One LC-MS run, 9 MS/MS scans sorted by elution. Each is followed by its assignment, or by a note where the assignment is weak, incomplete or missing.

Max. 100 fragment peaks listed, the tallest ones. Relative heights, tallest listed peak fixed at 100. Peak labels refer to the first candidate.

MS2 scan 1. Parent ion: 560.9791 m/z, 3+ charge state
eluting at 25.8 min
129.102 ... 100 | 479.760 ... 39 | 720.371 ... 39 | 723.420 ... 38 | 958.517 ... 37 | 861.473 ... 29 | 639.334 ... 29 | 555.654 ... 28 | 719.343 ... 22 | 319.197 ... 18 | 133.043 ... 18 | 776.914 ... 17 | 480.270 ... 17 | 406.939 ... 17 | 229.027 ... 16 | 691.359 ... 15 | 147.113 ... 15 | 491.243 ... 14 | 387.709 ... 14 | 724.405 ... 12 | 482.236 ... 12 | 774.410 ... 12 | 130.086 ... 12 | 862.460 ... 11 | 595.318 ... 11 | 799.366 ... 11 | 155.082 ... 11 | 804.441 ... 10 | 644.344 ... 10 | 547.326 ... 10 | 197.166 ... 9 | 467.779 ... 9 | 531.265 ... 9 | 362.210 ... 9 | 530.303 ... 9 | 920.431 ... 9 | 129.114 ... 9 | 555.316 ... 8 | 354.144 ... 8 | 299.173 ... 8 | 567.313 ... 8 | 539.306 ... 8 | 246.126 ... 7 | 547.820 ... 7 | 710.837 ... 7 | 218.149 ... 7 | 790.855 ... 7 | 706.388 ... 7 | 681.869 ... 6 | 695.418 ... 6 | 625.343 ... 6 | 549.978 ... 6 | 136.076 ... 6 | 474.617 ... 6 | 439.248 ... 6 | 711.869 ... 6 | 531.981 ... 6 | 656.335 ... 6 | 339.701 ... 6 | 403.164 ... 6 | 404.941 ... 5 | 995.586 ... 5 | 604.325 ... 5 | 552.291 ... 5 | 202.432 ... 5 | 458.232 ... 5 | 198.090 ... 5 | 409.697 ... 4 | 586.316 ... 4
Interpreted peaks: y1 (147.113) | y2 (218.149) | y3 (319.197) | y5 (491.243) | y5++ (246.126) | y6 (604.325) | y7 (691.359) | y8 (804.441) | y9 (861.473) | y10 (958.517) | y10++ (479.760) | y13++ (656.335) | y14++ (720.371) | y15++ (776.914) | b6 (723.420) | b6++ (362.210) | b8++ (439.248) | b10++ (539.306) | b13++ (681.869) | y1-H2O (129.102) | y1-NH3 (130.086) | y6-H2O (586.316) | y14-NH3++ (711.869) | b6-NH3 (706.388) | b10-H2O++ (530.303) | a6 (695.418) | precursor-NH3+++ (555.316) | int PG (155.082) | int KSEH (482.236)
Proposed sequence: KIKSEHPGLSIGDTAK
Confidence: 99%
Close rivals: n/a
Theoretical neutral mass: 1679.9206 Da | Precursor mass error: -3.1 ppm | Bonds covered: 12 of 15 | Organism: Homo sapiens | Measured neutral mass: 1679.915 Da | Order not shown by the fragments: S4-H6, G12-D13

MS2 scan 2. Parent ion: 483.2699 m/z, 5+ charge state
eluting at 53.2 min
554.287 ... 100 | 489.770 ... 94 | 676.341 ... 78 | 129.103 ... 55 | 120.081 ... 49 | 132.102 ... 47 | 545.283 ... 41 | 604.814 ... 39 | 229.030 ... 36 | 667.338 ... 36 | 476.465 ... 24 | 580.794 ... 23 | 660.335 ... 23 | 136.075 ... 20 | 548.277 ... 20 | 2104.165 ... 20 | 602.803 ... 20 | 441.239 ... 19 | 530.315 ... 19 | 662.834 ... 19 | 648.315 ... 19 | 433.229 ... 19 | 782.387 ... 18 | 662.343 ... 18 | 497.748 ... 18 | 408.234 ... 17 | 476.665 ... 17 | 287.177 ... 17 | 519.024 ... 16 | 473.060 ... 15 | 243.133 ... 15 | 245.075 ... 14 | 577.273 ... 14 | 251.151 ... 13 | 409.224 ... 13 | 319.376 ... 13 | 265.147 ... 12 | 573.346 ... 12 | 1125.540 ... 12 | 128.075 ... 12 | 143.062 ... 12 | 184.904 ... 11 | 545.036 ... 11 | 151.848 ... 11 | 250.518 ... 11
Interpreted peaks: y1 (132.102) | y4 (573.346) | y4++ (287.177) | y6++ (408.234) | y7++ (489.770) | y8++ (554.287) | y9++ (604.814) | y8-H2O++ (545.283) | y10-NH3++ (660.335) | b9-NH3++ (530.315) | immonium Y (136.075)
Proposed sequence: KVILHLKEDQTEYLEERRI
Confidence: 90%
Close rivals: n/a
Theoretical neutral mass: 2411.3173 Da | Precursor mass error: -1.7 ppm | Bonds covered: 6 of 18 | Organism: Homo sapiens | Measured neutral mass: 2411.313 Da | Order not shown by the fragments: K1-Q10, L14-E15, E16-R18

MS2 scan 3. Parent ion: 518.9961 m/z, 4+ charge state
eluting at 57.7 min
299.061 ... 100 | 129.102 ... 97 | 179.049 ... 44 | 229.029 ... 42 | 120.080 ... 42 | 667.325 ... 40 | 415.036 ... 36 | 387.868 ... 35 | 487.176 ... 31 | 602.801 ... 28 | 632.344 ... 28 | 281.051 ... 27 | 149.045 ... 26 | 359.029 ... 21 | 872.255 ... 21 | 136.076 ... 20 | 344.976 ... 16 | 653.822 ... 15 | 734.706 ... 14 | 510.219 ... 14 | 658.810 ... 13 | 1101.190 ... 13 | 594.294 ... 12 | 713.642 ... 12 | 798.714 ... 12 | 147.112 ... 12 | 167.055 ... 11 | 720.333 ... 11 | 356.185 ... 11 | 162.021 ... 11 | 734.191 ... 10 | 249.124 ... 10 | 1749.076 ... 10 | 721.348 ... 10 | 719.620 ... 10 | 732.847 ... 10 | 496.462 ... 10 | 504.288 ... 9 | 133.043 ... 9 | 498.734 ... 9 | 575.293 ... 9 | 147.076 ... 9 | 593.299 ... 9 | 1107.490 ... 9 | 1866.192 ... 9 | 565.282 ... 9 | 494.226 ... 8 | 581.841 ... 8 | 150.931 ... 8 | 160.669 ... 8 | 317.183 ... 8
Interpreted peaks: y1 (147.112) | y4 (510.219) | b10++ (602.801) | b11++ (667.325) | b12++ (732.847) | y1-H2O (129.102) | y3-CH4SO (317.183) | b10-NH3++ (594.294) | b11-NH3++ (658.810) | immonium Y (136.076)
Proposed sequence: KLAEQAERYDEMVESM(ox)K
Confidence: 50%
Close rivals: KLAEQAERYDEM(ox)VESMK 40%
Organism: Homo sapiens | Measured neutral mass: 2071.955 Da

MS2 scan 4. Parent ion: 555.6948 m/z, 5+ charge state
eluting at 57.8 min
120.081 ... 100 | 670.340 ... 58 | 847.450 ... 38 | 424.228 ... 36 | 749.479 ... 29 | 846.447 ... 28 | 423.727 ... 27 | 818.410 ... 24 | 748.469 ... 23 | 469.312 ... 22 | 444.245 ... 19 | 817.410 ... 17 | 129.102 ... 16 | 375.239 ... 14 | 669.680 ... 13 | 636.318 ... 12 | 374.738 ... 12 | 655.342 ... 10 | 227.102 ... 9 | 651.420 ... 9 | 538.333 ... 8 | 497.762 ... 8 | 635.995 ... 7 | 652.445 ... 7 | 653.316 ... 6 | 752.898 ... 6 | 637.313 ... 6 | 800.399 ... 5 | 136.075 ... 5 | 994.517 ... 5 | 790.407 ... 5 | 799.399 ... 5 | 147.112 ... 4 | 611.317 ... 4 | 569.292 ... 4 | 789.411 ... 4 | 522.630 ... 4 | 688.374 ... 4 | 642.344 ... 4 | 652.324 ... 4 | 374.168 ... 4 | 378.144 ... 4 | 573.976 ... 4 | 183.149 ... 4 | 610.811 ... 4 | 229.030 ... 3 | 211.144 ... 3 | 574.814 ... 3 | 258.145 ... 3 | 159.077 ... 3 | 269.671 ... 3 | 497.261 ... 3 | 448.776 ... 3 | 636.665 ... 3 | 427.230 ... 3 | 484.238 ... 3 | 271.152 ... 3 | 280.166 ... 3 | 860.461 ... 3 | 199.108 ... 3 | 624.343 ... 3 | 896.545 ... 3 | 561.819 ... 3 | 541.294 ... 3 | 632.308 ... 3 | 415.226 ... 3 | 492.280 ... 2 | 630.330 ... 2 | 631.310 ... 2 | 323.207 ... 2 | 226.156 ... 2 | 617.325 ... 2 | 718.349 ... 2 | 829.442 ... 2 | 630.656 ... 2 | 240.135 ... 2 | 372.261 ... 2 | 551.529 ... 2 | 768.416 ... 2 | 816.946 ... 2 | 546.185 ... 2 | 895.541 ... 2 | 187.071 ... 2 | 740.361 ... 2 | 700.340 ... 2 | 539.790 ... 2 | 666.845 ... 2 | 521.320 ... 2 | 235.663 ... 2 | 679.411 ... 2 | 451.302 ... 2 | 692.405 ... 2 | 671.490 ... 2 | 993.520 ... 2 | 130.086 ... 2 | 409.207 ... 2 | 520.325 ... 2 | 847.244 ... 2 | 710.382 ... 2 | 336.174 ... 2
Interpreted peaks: y4++ (280.166) | y10++ (574.814) | y11++ (624.343) | y12++ (688.374) | y13++ (752.898) | y14++ (816.946) | y15++ (860.461) | y15+++ (573.976) | y17+++ (635.995) | y18+++ (669.680) | b4 (492.280) | b5 (655.342) | b6 (768.416) | b11+++ (424.228) | b2-NH3 (199.108) | immonium F (120.081) | immonium Y (136.075)
Proposed sequence: KSIYYITGESKEQVANSAFVERVR
Confidence: 90%
Close rivals: n/a
Theoretical neutral mass: 2773.4399 Da | Precursor mass error: -0.8 ppm | Bonds covered: 11 of 23 | Organism: Homo sapiens | Measured neutral mass: 2773.438 Da | Order not shown by the fragments: K1-Y4, G8-E9, A15-V20, E21-R24

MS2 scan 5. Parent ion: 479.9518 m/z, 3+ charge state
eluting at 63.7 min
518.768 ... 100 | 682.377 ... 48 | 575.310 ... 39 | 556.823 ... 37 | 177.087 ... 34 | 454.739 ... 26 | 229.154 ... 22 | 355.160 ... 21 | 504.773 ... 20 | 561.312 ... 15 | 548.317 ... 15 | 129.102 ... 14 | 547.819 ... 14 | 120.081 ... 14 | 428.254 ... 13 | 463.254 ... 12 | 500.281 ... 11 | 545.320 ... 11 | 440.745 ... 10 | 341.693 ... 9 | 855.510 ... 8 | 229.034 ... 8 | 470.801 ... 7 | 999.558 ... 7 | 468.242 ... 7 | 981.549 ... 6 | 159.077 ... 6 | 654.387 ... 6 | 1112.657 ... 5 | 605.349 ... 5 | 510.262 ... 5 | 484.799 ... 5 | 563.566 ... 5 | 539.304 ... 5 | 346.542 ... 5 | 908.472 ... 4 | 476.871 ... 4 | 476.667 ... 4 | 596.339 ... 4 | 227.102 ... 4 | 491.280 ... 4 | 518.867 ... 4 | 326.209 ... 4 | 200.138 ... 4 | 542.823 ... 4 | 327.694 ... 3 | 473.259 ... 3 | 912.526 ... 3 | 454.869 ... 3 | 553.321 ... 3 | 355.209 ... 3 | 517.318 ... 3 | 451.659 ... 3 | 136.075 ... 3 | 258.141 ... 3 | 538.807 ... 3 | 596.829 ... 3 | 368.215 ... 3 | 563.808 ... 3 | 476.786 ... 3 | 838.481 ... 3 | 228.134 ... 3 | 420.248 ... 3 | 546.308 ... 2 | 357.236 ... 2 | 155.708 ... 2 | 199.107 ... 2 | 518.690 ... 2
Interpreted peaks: y2 (229.154) | y3 (326.209) | b7 (855.510) | b7++ (428.254) | b8++ (484.799) | b10 (1112.657) | b10++ (556.823) | b11++ (605.349) | b7-NH3 (838.481) | b10-H2O++ (547.819) | b10-NH3++ (548.317) | b11-H2O++ (596.339) | b11-NH3++ (596.829) | int LRET (500.281)
Proposed sequence: KLRETLNISGPPL
Confidence: 90%
Close rivals: n/a
Theoretical neutral mass: 1436.8351 Da | Precursor mass error: -1.1 ppm | Bonds covered: 4 of 12 | Organism: Homo sapiens | Measured neutral mass: 1436.834 Da | Order not shown by the fragments: K1-N7, S9-G10, P12-L13

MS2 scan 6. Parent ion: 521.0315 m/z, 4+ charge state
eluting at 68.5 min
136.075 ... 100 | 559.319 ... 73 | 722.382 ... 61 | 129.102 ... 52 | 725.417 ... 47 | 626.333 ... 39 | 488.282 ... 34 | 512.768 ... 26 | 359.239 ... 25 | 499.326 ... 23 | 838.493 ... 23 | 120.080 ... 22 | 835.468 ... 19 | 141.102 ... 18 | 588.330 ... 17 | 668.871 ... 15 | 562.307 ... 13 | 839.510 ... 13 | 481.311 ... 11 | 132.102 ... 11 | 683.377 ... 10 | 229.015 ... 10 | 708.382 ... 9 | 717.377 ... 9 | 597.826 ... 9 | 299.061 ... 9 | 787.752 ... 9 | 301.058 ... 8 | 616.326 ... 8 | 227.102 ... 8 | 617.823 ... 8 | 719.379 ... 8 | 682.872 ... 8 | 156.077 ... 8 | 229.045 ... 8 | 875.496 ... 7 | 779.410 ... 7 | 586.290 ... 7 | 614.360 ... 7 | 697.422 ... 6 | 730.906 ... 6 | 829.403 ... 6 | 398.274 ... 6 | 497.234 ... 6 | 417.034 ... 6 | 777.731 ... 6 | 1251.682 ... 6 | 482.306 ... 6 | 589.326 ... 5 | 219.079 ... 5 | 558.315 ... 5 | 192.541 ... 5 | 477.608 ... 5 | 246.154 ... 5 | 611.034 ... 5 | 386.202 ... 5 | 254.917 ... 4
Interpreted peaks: y1 (132.102) | y6 (588.330) | y7 (717.377) | b8++ (512.768) | b9++ (562.307) | b10++ (597.826) | b11 (1251.682) | b11++ (626.333) | b12++ (682.872) | b11-NH3++ (617.823) | b12++ iso1 (683.377)
Proposed sequence: KPNIRWNDVAGLEGAKEAL
Confidence: 90%
Close rivals: n/a
Theoretical neutral mass: 2080.1065 Da | Precursor mass error: -4.6 ppm | Bonds covered: 7 of 18 | Organism: Homo sapiens | Measured neutral mass: 2080.097 Da | Order not shown by the fragments: K1-D8, G14-A18

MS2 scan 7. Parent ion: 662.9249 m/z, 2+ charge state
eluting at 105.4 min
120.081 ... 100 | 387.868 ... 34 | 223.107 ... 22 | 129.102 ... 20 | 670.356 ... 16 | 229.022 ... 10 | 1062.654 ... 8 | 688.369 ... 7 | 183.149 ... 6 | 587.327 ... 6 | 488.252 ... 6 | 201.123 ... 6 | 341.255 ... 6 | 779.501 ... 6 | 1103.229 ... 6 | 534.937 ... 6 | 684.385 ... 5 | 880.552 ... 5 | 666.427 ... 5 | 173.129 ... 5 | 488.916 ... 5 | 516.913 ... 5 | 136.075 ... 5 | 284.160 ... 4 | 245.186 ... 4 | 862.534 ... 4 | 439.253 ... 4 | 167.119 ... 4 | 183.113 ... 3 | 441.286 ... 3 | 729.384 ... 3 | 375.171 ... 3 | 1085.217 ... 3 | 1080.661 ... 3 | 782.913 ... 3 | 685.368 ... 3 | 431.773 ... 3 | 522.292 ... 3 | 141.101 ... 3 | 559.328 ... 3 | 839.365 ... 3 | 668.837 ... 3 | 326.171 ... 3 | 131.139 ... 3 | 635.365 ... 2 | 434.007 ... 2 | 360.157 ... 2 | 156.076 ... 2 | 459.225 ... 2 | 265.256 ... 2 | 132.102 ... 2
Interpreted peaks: y1 (132.102) | y2 (245.186) | b3 (341.255) | b7 (779.501) | b8 (880.552) | b10 (1080.661) | b8-H2O (862.534) | b8-H2O++ (431.773) | b10-H2O (1062.654)
Proposed sequence: KIVPVEITISLL
Confidence: 90%
Close rivals: n/a
Theoretical neutral mass: 1323.8377 Da | Precursor mass error: -1.9 ppm | Bonds covered: 5 of 11 | Organism: Homo sapiens | Measured neutral mass: 1323.835 Da | Order not shown by the fragments: K1-V3, P4-I7, I9-S10

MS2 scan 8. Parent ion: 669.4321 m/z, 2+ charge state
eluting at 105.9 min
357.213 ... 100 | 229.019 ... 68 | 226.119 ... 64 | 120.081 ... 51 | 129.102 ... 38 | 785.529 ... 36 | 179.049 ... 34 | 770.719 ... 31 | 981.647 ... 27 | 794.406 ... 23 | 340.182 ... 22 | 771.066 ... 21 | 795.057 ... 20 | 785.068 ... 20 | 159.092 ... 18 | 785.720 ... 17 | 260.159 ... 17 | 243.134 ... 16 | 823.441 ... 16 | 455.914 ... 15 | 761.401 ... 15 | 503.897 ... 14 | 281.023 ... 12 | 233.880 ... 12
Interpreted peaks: y2 (260.159) | y3 (357.213) | b7 (785.529) | b9 (981.647) | y2-NH3 (243.134) | y3-NH3 (340.182) | immonium F (120.081)
Proposed sequence: KAIIIFVPVPQL
Confidence: 90%
Close rivals: n/a
Theoretical neutral mass: 1336.8482 Da | Precursor mass error: +1.0 ppm | Bonds covered: 3 of 11 | Organism: Homo sapiens | Measured neutral mass: 1336.850 Da | Order not shown by the fragments: K1-V7, P8-V9, Q11-L12

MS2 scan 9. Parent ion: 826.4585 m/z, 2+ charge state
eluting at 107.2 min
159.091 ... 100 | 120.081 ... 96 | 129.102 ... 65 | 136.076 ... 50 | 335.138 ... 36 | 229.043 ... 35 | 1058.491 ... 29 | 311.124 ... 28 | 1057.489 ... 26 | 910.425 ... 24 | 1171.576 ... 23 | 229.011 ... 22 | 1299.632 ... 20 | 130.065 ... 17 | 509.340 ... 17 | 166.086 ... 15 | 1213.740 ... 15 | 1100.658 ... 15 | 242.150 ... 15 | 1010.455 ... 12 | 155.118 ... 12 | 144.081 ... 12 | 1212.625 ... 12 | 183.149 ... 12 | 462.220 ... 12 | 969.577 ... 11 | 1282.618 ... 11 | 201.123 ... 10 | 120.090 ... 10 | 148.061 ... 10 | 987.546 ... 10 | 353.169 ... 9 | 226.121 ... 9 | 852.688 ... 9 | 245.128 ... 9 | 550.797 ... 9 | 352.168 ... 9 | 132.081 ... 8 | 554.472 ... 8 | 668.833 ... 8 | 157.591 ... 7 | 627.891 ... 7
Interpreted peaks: y1 (148.061) | y2 (311.124) | b5 (509.340) | b10 (1100.658) | b11 (1213.740) | immonium F (120.081) | immonium Y (136.076)
Proposed sequence: KLAPVPFFSLLQYE
Confidence: 90%
Close rivals: n/a
Theoretical neutral mass: 1650.9021 Da | Precursor mass error: +0.2 ppm | Bonds covered: 5 of 13 | Organism: Homo sapiens | Measured neutral mass: 1650.902 Da | Order not shown by the fragments: K1-V5, P6-L10

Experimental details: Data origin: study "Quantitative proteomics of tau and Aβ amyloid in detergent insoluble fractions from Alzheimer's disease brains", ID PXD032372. Organism of origin: Homo sapiens. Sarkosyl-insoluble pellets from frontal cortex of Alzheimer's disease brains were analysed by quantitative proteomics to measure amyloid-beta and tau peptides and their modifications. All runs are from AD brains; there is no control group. The sample: material: frontal cortex; clinical group: Alzheimer's disease. The digest was prepared with Lys-N. Fragmentation: HCD; instrument: Orbitrap Eclipse.